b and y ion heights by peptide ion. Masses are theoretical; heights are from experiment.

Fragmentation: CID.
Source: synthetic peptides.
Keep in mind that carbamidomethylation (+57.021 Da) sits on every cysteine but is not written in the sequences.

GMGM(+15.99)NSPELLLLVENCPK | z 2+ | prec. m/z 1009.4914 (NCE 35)
393.126|0.04 b_4
404.196|0.10 y_3
507.169|0.01 b_5
518.239|0.25 y_4
543.305|0.01 y_9^2+
594.201|0.10 b_6
647.282|0.61 y_5
664.368|0.02 y_11^2+
691.254|0.03 b_7
712.895|0.11 y_12^2+
746.350|0.58 y_6
756.411|0.05 y_13^2+
813.432|0.05 y_14^2+
820.296|0.06 b_8
859.434|0.72 y_7
886.950|0.08 y_15^2+
915.460|0.39 y_16^2+
933.380|0.11 b_9
972.518|0.74 y_8
980.981|0.52 y_17^2+
1046.464|0.20 b_10
1085.602|0.41 y_9
1159.549|0.23 b_11
1198.686|0.15 y_10
1272.633|0.23 b_12
1327.729|0.05 y_11
1371.701|0.37 b_13
1424.782|1.00 y_12
1500.744|0.08 b_14
1511.814|0.17 y_13
1614.787|0.04 b_15
1625.857|0.11 y_14
1772.892|0.01 y_15
1774.817|0.05 b_16
1829.914|0.02 y_16
1871.870|0.04 b_17

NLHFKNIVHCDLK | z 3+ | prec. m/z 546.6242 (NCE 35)
183.100|0.01 b_3^2+
188.116|0.01 y_3^2+
228.134|0.01 b_2
260.197|0.21 y_2
268.131|0.01 y_4^2+
336.660|0.04 y_5^2+
365.193|0.03 b_3
375.224|0.01 y_3
386.195|0.01 y_6^2+
434.245|0.03 b_7^2+
442.737|0.01 y_7^2+
483.780|0.05 b_8^2+
512.262|0.04 b_4
535.254|0.12 y_4
563.805|0.01 y_9^2+
632.324|0.02 b_10^2+
637.340|0.09 y_10^2+
640.357|0.01 b_5
672.313|0.12 y_5
689.838|1.00 b_11^2+
705.869|0.17 y_11^2+
746.380|0.13 b_12^2+
754.399|0.02 b_6
762.411|0.02 y_12^2+
771.382|0.02 y_6
867.484|0.02 b_7
884.466|0.01 y_7
966.552|0.02 b_8
998.509|0.01 y_8
1126.604|0.01 y_9

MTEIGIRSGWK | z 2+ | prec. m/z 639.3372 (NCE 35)
233.095|0.07 b_2
317.177|0.01 y_5^2+
333.192|0.03 y_2
362.138|0.20 b_3
390.214|0.02 y_3
401.218|0.02 b_7^2+
402.230|0.03 y_7^2+
444.734|0.01 b_8^2+
458.772|0.27 y_8^2+
473.245|0.01 b_9^2+
475.222|0.04 b_4
477.246|0.14 y_4
523.293|0.42 y_9^2+
532.244|0.03 b_5
566.284|0.04 b_10^2+
573.817|0.45 y_10^2+
633.347|0.18 y_5
645.328|0.01 b_6
746.431|0.17 y_6
801.429|0.15 b_7
803.452|1.00 y_7
888.461|0.05 b_8
916.536|0.42 y_8
945.482|0.09 b_9
1045.579|0.24 y_9
1131.562|0.29 b_10
1146.627|0.06 y_10

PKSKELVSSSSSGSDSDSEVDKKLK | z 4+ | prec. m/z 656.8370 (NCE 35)
194.650|0.01 y_3^2+
211.143|0.01 y_5^3+
221.145|0.01 b_4^2+
226.155|0.06 b_2
244.166|0.02 y_6^3+
258.697|0.03 y_4^2+
260.197|0.02 y_2
285.666|0.01 b_5^2+
287.180|0.01 y_7^3+
290.508|0.01 b_8^3+
313.187|0.02 b_3
316.190|0.01 y_8^3+
316.211|0.01 y_5^2+
319.519|0.01 b_9^3+
342.208|0.06 b_6^2+
354.533|0.01 y_9^3+
365.745|0.02 y_6^2+
388.292|0.03 y_3
391.742|0.34 b_7^2+
421.886|0.02 y_11^3+
425.558|0.01 b_13^3+
430.266|0.01 y_7^2+
435.258|0.22 b_8^2+
441.282|0.03 b_4
450.896|0.01 y_12^3+
454.568|0.01 b_14^3+
469.904|0.09 y_13^3+
473.782|0.17 y_8^2+
478.774|0.12 b_9^2+
492.911|0.05 b_15^3+
516.387|0.10 y_4
522.290|0.29 b_10^2+
527.925|0.03 y_15^3+
531.295|0.02 y_9^2+
556.936|0.07 y_16^3+
560.264|0.02 b_17^3+
565.806|0.16 b_11^2+
570.325|0.02 b_5
574.812|0.16 y_10^2+
585.946|0.03 y_17^3+
609.322|0.17 b_12^2+
614.957|0.04 y_18^3+
631.414|0.05 y_5
632.289|0.07 b_19^3+
632.325|0.07 y_11^2+
637.833|0.04 b_13^2+
647.980|0.58 y_19^3+
665.311|0.02 b_20^3+
675.841|0.13 y_12^2+
683.409|0.09 b_6
685.674|0.04 y_20^3+
703.654|0.01 b_21^3+
704.352|0.73 y_13^2+
728.689|0.01 y_21^3+
730.482|0.08 y_6
738.862|0.27 b_15^2+
746.352|0.02 b_22^3+
747.868|0.82 y_14^2+
771.387|0.05 y_22^3+
782.378|0.50 b_16^2+
782.477|0.50 b_7
789.050|0.13 b_23^3+
791.384|0.89 y_15^2+
800.398|0.56 y_23^3+
834.900|0.69 y_16^2+
839.892|0.17 b_17^2+
843.096|0.15 y_24^3+
859.525|0.02 y_7
869.509|0.22 b_8
878.416|0.46 y_17^2+
883.408|0.01 b_18^2+
921.932|1.00 y_18^2+
946.557|0.06 y_8
947.929|0.06 b_19^2+
956.541|0.06 b_9
971.466|0.08 y_19^2+
997.463|0.02 b_20^2+
1028.008|0.03 y_20^2+
1043.573|0.03 b_10
1054.977|0.11 b_21^2+
1061.584|0.01 y_9
1092.529|0.05 y_21^2+
1119.024|0.01 b_22^2+
1130.605|0.01 b_11
1148.616|0.03 y_10
1156.577|0.01 y_22^2+
1183.072|0.01 b_23^2+
1200.093|0.01 y_23^2+
1217.637|0.01 b_12
1263.643|0.01 y_11
1274.659|0.01 b_13
1350.675|0.01 y_12
1361.691|0.01 b_14
1407.696|0.01 y_13
1476.718|0.01 b_15
1678.777|0.01 b_17

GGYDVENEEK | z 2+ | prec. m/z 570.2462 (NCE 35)
276.155|0.08 y_2
278.114|0.09 b_3
393.140|0.26 b_4
405.198|0.07 y_3
431.693|0.01 y_7^2+
492.209|0.54 b_5
513.225|0.52 y_8^2+
519.241|0.30 y_4
541.735|0.03 y_9^2+
621.251|0.14 b_6
648.284|1.00 y_5
735.294|0.03 b_7
747.352|0.47 y_6
862.379|0.54 y_7
864.337|0.08 b_8
993.380|0.11 b_9
1025.442|0.02 y_8
1082.464|0.01 y_9

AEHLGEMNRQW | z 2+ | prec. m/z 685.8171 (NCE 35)
201.087|0.01 b_2
205.097|0.02 y_1
319.151|0.01 b_6^2+
333.156|0.02 y_2
338.146|0.31 b_3
384.671|0.01 b_7^2+
432.195|0.01 y_6^2+
441.692|0.01 b_8^2+
451.230|0.25 b_4
489.257|0.07 y_3
508.251|0.07 b_5
517.248|0.02 y_8^2+
519.743|0.06 b_9^2+
583.772|0.60 b_10^2+
585.777|1.00 y_9^2+
603.300|0.12 y_4
637.294|0.19 b_6
650.299|0.06 y_10^2+
734.340|0.22 y_5
768.334|0.06 b_7
863.383|0.09 y_6
882.377|0.03 b_8
920.404|0.90 y_7
1033.488|0.30 y_8
1038.479|0.11 b_9
1166.537|0.02 b_10
1170.547|0.02 y_9
1299.590|0.01 y_10

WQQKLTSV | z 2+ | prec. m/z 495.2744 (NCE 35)
205.118|0.23 y_2
274.176|0.01 y_5^2+
286.153|0.01 b_4^2+
306.166|0.08 y_3
315.145|0.43 b_2
338.205|0.01 y_6^2+
393.219|0.13 b_6^2+
402.235|0.04 y_7^2+
419.250|0.23 y_4
436.735|0.25 b_7^2+
443.204|0.08 b_3
547.345|0.17 y_5
571.299|0.04 b_4
675.404|1.00 y_6
684.383|0.16 b_5
785.430|0.36 b_6
803.462|0.09 y_7
872.462|0.07 b_7

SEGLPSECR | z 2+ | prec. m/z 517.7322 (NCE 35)
175.119|0.01 y_1
217.082|0.06 b_2
274.103|0.17 b_3
276.116|0.01 y_4^2+
324.642|0.05 y_5^2+
335.150|0.03 y_2
381.184|0.01 y_6^2+
387.187|0.31 b_4
409.695|0.03 y_7^2+
464.192|0.01 y_3
474.216|0.01 y_8^2+
484.240|0.01 b_5
551.224|0.01 y_4
571.272|0.01 b_6
648.277|1.00 y_5
700.315|0.01 b_7
761.361|0.01 y_6
818.383|0.14 y_7
860.345|0.01 b_8
947.425|0.01 y_8

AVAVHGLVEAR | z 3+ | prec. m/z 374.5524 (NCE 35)
123.582|0.01 y_2^2+
171.113|0.11 b_2
175.119|0.03 y_1
188.103|0.01 y_3^2+
237.637|0.01 y_4^2+
239.642|0.01 b_5^2+
242.150|0.01 b_3
246.156|0.04 y_2
268.153|0.01 b_6^2+
294.179|0.01 y_5^2+
324.695|0.02 b_7^2+
341.218|0.02 b_4
374.229|0.01 b_8^2+
375.199|0.01 y_3
391.219|0.03 y_7^2+
438.751|0.01 b_9^2+
440.754|0.07 y_8^2+
474.267|0.04 y_4
474.269|0.04 b_10^2+
476.272|1.00 y_9^2+
478.277|0.02 b_5
525.806|0.04 y_10^2+
535.299|0.01 b_6
587.351|0.01 y_5
644.373|0.01 y_6
648.383|0.01 b_7
747.451|0.01 b_8

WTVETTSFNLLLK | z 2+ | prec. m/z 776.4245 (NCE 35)
260.197|0.15 y_2
288.134|0.17 b_2
373.281|0.11 y_3
374.242|0.01 y_6^2+
387.203|0.03 b_3
468.282|0.01 y_8^2+
486.365|0.10 y_4
516.245|0.21 b_4
518.805|0.02 y_9^2+
583.327|0.03 y_10^2+
600.408|0.28 y_5
617.293|0.10 b_5
632.861|0.10 y_11^2+
683.385|0.09 y_12^2+
718.341|0.08 b_6
747.476|0.45 y_6
805.373|0.03 b_7
834.508|0.71 y_7
935.556|0.80 y_8
952.441|0.03 b_8
1036.604|1.00 y_9
1066.484|0.04 b_9
1165.646|0.87 y_10
1179.568|0.07 b_10
1264.715|0.90 y_11
1292.652|0.07 b_11
1365.762|0.08 y_12
1405.736|0.06 b_12

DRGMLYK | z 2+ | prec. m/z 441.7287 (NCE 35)
147.113|0.21 y_1
272.135|0.04 b_2
287.144|0.01 b_5^2+
306.165|0.02 y_5^2+
310.176|0.19 y_2
329.157|0.01 b_3
368.676|0.05 b_6^2+
384.215|0.70 y_6^2+
423.260|0.23 y_3
460.197|0.09 b_4
554.301|0.01 y_4
573.281|0.58 b_5
611.322|0.07 y_5
736.345|1.00 b_6